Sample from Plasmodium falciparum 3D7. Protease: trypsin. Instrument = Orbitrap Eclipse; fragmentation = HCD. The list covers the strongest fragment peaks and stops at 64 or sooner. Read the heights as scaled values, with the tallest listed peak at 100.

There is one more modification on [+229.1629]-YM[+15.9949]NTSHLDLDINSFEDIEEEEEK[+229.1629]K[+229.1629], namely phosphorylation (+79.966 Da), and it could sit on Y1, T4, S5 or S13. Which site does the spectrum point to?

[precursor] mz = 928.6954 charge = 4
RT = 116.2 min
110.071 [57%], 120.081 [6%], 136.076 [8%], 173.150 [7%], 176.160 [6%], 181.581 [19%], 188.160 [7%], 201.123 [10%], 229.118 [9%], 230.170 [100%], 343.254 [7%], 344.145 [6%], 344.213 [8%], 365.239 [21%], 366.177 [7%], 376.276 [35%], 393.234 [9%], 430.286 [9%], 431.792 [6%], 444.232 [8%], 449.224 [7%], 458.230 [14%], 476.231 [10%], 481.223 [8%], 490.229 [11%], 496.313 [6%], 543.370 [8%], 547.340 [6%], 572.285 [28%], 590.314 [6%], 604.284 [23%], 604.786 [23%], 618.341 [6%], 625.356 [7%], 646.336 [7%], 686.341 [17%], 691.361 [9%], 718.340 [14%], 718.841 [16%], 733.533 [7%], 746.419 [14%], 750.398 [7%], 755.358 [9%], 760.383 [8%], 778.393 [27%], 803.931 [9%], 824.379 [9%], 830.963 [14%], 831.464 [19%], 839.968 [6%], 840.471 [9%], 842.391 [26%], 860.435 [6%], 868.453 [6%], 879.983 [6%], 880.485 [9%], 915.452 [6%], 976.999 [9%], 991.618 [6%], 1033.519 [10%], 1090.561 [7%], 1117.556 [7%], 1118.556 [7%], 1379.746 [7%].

Modified at S13: [+229.1629]-YM[+15.9949]NTSHLDLDINS[+79.9663]FEDIEEEEEK[+229.1629]K[+229.1629]. The ion evidence from b(8)^2 at 604.284, b(10)^2 at 718.340 and b(5) at 842.391 matches a modified S13 and not a modification on S5. There is a fit between b(8)^2 at 604.284, b(10)^2 at 718.340 and b(5) at 842.391 and S13, and none between b(8)^2 at 604.284, b(10)^2 at 718.340 and b(5) at 842.391 and T4. Compatible with b(8)^2 at 604.284, b(10)^2 at 718.340 and b(5) at 842.391: S13. Not compatible: Y1.

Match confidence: confident
Assigned peaks: 376.276: y(1) | 733.533: y(2) | 431.792: y(3)^2 | 991.618: y(4) | 496.313: y(4)^2 | 625.356: y(6)^2 | 746.419: y(8)^2 | 803.931: y(9)^2 | 868.453: y(10)^2 | 393.234: b(1) | 755.358: b(4) | 842.391: b(5) | 490.229: b(6)^2 | 604.284: b(8)^2 | 718.340: b(10)^2 | 1033.519: y(13)-H3PO4^2 | 590.314: b(3)-CH4SO | 691.361: b(4)-CH4SO | 778.393: b(5)-CH4SO | 824.379: b(5)-H2O | 915.452: b(6)-CH4SO | 481.223: b(6)-H2O^2 | 365.239: a(1) | 344.145: internal DLD | 366.177: internal HLD | 110.071: immonium H | 120.081: immonium F | 136.076: immonium Y | 230.170: tag ion | 604.786: b(8)^2 iso1 | 718.841: b(10)^2 iso1